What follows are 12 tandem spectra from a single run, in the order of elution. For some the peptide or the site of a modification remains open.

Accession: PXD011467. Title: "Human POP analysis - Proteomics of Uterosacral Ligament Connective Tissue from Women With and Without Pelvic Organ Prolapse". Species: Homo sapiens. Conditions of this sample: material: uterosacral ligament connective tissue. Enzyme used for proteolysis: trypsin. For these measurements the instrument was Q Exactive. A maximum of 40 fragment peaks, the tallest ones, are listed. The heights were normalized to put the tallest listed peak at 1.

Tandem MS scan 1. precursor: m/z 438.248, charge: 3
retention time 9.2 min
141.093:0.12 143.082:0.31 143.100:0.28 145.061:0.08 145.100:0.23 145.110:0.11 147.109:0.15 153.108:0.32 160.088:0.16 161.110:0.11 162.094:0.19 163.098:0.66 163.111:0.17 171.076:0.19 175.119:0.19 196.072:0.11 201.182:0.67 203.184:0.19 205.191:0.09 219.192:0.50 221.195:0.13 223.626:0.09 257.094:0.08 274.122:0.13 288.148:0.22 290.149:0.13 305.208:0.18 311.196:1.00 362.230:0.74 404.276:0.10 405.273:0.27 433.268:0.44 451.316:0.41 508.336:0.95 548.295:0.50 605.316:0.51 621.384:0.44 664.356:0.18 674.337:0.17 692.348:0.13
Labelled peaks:
ion	m/z
y1	451.32
y2	508.34
y3	621.38
y3(2+)	311.20
b1	362.23
b2	433.27
b3	548.30
b4	605.32
b5	692.35
b5-18	674.34
a2	405.27
a5	664.36
internal P[Oxidation]G-28	143.08
internal GS	145.06
internal P[Oxidation]G	171.08
cleaved tag	305.21
Match: [iTRAQ8plex]-GADGSP[Oxidation]GK[iTRAQ8plex]
Posterior probability: 90%
Theoretical neutral mass: 1311.7244 Da

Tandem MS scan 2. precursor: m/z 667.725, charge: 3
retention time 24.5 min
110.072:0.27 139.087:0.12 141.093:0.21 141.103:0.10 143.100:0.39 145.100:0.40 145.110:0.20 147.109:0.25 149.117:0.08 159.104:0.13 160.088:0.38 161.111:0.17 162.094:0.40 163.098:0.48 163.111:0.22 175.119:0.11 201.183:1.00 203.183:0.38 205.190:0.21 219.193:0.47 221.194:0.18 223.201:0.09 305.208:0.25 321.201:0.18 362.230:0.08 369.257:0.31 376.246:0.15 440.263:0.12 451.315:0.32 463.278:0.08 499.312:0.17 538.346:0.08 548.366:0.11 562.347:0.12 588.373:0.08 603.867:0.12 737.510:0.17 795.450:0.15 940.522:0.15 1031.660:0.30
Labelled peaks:
ion	m/z
y1	451.32
y2	538.35
y5	795.45
b1	737.51
b1(2+)	369.26
b6(2+)	603.87
cleaved tag	305.21
Match: [iTRAQ8plex]-K[iTRAQ8plex]PSGLN[Deamidated]GEASK[iTRAQ8plex]
Posterior probability: 40%
Competing matches: another sequence or form 60%

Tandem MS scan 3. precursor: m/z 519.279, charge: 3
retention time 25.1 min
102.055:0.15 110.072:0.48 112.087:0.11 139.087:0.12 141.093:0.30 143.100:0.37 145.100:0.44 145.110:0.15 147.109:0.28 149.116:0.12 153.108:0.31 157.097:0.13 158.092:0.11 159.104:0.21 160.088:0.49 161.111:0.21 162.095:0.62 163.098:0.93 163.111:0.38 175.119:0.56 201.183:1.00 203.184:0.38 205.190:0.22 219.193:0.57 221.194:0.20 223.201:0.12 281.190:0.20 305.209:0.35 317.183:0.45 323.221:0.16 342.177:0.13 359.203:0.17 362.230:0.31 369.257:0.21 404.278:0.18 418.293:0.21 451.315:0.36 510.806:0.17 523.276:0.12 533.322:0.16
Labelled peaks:
ion	m/z
y1	175.12
y3	359.20
b3(2+)	317.18
y1-17	158.09
y3-17	342.18
imm(E)	102.06
imm(R-17)	112.09
Match: [iTRAQ8plex]-RGN[Deamidated]ETSFVPSR at M+1
Posterior probability: 30%
Competing matches: another sequence or form 70%

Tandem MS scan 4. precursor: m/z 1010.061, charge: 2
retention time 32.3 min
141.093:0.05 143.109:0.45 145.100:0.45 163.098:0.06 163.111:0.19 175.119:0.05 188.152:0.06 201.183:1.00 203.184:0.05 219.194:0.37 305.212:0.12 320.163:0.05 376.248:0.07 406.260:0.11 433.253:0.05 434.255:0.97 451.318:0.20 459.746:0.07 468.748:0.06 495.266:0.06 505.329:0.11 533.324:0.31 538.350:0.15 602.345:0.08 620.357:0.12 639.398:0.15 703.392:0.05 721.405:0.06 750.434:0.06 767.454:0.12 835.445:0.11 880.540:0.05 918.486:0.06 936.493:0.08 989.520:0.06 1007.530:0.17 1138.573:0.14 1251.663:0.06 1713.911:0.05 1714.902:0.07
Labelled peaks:
ion	m/z
y1	451.32
y2	538.35
y3	639.40
y4	767.45
y5	880.54
b1	434.26
b2	533.32
b3	620.36
b4	721.41
b5	835.45
b6	936.49
b7	1007.53
b8	1138.57
b9	1251.66
y4-17	750.43
b3-18	602.35
b4-18	703.39
b6-18	918.49
b7-18	989.52
a1	406.26
a2	505.33
cleaved tag	305.21
Match: [iTRAQ8plex]-EVSTNTAMIQTSK[iTRAQ8plex] at M+1
Posterior probability: 99%
Theoretical neutral mass: 2017.0975 Da

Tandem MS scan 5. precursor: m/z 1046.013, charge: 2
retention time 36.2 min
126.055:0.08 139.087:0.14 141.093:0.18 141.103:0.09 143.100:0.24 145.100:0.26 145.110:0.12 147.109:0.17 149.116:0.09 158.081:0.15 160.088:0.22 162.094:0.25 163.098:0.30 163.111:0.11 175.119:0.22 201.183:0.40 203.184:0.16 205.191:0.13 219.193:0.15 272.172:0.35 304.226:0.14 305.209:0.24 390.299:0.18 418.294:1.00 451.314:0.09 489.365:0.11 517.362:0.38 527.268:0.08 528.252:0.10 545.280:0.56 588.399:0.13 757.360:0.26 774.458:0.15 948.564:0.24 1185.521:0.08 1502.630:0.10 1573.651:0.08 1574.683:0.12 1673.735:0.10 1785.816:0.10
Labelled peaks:
ion	m/z
y1	175.12
y5	545.28
y7	757.36
y11	1185.52
y14	1502.63
y15	1573.65
b1	418.29
b2	517.36
b3	588.40
b5	774.46
y5-17	528.25
a1	390.30
a2	489.37
cleaved tag	305.21
Match: [iTRAQ8plex]-LVAGEMGQNEPDQGGQR at M+1
Posterior probability: 99%
Theoretical neutral mass: 2089.0165 Da

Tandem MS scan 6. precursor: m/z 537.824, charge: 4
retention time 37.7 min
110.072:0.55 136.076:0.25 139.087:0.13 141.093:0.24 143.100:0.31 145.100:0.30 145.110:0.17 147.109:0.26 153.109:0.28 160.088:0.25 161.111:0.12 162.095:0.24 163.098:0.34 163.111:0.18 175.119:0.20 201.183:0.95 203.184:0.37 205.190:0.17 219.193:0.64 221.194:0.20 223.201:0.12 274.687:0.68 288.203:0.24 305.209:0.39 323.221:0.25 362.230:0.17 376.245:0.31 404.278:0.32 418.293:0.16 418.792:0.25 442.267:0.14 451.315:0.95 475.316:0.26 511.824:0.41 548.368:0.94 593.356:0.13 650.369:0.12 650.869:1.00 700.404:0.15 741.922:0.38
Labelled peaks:
ion	m/z
y1	451.32
y2	548.37
y2(2+)	274.69
b1	404.28
b2(2+)	418.79
b4(2+)	511.82
b5(2+)	593.36
b6(2+)	650.87
b7(2+)	700.40
b8-18(2+)	741.92
imm(Y)	136.08
cleaved tag	305.21
Match: [iTRAQ8plex]-VK[iTRAQ8plex]GEYDVTVPK[iTRAQ8plex] at M+1
Posterior probability: 99%
Theoretical neutral mass: 2146.2766 Da

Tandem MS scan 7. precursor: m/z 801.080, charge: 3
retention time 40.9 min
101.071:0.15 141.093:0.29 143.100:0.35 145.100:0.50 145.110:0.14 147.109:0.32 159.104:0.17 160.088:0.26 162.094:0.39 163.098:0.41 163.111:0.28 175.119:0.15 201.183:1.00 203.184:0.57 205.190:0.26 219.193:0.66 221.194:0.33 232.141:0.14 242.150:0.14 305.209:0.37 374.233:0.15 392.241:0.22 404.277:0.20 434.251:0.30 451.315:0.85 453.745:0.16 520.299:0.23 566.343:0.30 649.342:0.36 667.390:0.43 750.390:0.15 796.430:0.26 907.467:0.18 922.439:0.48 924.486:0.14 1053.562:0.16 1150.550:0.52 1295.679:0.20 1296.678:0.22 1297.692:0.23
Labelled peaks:
ion	m/z
y1	451.32
y2	566.34
y3	667.39
y4	796.43
y5	924.49
b1	392.24
b2	520.30
b3	649.34
b4	750.39
b6	922.44
b8	1150.55
y5-17	907.47
y5-18(2+)	453.75
imm(Q)	101.07
cleaved tag	305.21
Match: [iTRAQ8plex]-SQETGDLDVGGLQETDK[iTRAQ8plex] at M+1
Posterior probability: 99%
Theoretical neutral mass: 2399.2277 Da

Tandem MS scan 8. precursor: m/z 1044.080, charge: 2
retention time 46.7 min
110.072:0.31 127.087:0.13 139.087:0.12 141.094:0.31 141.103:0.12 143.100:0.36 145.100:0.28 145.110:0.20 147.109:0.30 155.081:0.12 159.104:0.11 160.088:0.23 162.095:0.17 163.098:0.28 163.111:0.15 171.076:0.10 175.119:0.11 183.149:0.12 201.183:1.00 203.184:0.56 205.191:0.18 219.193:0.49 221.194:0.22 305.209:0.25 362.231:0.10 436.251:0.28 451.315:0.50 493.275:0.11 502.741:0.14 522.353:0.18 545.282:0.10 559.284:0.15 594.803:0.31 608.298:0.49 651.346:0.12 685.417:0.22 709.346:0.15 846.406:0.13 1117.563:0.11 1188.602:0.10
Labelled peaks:
ion	m/z
y1	451.32
y2	522.35
y3	685.42
b1	436.25
b2	493.28
b3	608.30
b4	709.35
b5	846.41
b7(2+)	502.74
b8	1117.56
b8(2+)	559.28
b9	1188.60
b9(2+)	594.80
b10(2+)	651.35
imm(H)	110.07
Match: [iTRAQ8plex]-MGDTHTGLALVYAK[iTRAQ8plex] at M+2
Posterior probability: 99%
Theoretical neutral mass: 2084.1550 Da

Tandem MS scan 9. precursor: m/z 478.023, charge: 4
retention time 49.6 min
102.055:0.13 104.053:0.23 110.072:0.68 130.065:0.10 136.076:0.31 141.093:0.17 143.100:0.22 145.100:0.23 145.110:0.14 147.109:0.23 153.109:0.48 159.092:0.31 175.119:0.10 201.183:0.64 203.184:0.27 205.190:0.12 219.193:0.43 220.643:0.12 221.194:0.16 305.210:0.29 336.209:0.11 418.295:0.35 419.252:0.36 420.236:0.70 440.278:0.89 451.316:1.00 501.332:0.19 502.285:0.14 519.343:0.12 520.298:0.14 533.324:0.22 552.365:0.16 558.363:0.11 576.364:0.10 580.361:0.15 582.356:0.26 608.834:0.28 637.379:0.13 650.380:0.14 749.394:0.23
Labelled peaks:
ion	m/z
y1	451.32
y2	552.37
b1	419.25
b2	520.30
y3-18(2+)	336.21
y8-18(2+)	650.38
b2-18	502.29
imm(E)	102.06
imm(H)	110.07
imm(W)	159.09
cleaved tag	305.21
Match: [iTRAQ8plex]-NTAEWLLSHTK[iTRAQ8plex] at M+1
Posterior probability: 25%
Competing matches: another sequence or form 75%

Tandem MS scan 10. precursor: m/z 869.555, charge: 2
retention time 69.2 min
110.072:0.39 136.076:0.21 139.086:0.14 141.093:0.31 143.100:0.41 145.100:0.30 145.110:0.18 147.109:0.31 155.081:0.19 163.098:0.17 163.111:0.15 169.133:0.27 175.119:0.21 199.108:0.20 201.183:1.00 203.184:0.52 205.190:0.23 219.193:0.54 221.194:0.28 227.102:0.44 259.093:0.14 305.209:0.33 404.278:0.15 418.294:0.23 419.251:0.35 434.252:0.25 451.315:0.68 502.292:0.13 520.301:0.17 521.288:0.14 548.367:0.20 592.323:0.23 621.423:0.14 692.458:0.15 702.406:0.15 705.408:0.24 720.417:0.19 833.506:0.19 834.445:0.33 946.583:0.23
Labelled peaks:
ion	m/z
y1	451.32
y3	621.42
y4	692.46
b1	419.25
b2	520.30
b4	720.42
b5	833.51
b6	946.58
b2-18	502.29
b4-18	702.41
cleaved tag	305.21
Match: [iTRAQ8plex]-NTISLLVAGLK[iTRAQ8plex] at M+1
Posterior probability: 99%
Theoretical neutral mass: 1736.1021 Da

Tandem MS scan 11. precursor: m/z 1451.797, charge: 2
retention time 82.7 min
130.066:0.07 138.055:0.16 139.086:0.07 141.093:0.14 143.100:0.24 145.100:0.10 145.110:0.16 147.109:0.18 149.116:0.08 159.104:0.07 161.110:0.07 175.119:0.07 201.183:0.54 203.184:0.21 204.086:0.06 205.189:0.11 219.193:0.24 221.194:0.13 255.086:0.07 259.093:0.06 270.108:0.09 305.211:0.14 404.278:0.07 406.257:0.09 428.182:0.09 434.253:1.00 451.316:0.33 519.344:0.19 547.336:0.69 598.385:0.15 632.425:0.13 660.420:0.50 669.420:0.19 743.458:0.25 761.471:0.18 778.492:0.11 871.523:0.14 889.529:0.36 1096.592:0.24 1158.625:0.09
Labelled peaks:
ion	m/z
y1	451.32
y2	598.39
y3	669.42
y7	1096.59
b1	434.25
b2	547.34
b3	660.42
b4	761.47
b5	889.53
b8	1158.63
b4-18	743.46
b5-18	871.52
a1	406.26
a2	519.34
a3	632.43
internal PGD	270.11
cleaved tag	305.21
Match: [iTRAQ8plex]-ELLTQPGDWTLFVPTNDAFK[iTRAQ8plex] at M+2
Posterior probability: 99%
Theoretical neutral mass: 2899.5581 Da

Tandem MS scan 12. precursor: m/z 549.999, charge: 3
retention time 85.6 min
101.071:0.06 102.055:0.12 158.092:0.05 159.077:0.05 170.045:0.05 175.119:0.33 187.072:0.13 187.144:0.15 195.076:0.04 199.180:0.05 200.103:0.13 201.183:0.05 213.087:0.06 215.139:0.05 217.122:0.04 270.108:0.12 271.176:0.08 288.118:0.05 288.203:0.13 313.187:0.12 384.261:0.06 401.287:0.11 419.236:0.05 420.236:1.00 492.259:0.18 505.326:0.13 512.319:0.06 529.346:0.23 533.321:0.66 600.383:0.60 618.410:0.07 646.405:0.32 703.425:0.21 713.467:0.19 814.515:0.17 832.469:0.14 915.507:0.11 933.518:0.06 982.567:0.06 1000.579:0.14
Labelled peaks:
ion	m/z
y1	175.12
y2	288.20
y3	401.29
y4	529.35
y5	600.38
y6	713.47
y7	814.52
y9	1000.58
b1	420.24
b2	533.32
b3	646.41
b4	703.43
b5	832.47
b6	933.52
y1-17	158.09
y2-17	271.18
y3-17	384.26
y4-17	512.32
y9-18	982.57
b6-18	915.51
a2	505.33
a3	618.41
internal GE-28	159.08
internal GE	187.07
internal TL-28	187.14
internal AQ	200.10
internal TL	215.14
internal GET-18	270.11
internal GET	288.12
internal LAQ	313.19
imm(Q)	101.07
imm(E)	102.06
Match: [iTRAQ8plex]-DLLGETLAQLIR at M+2
Posterior probability: 99%
Theoretical neutral mass: 1644.9717 Da